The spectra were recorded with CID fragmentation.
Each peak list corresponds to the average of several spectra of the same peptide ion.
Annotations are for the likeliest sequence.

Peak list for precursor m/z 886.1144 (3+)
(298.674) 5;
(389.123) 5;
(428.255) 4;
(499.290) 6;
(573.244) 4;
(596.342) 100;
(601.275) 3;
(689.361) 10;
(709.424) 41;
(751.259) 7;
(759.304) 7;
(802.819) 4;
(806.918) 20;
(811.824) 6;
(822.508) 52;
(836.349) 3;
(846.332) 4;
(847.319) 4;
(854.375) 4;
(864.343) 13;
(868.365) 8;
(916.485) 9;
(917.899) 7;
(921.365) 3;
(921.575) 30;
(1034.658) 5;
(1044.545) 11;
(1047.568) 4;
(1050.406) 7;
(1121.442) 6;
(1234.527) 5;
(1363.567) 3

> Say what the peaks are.
298.674	y6²⁺
389.123	int. EGSD
428.255	y4
499.290	y5
596.342	y6
709.424	y7
751.259	b7
822.508	y8
836.349	a8
846.332	b8-H2O
847.319	b8-NH3
864.343	b8
921.365	b9
921.575	y9
1034.658	y10
1050.406	b10
1121.442	b11
1234.527	b12
1363.567	b13

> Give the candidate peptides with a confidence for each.
1. GFMGDDQLGEALEGSDIVIIPAGVPR [secure]

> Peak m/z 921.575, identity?
Ion: y9. m/z: 921.575. Corresponds to the last 9 residues (VIIPAGVPR), charge 1+.

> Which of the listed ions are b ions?
b7, b8, b9, b10, b11, b12 and b13.

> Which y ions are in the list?
y4, y5, y6, y7, y8, y9 and y10.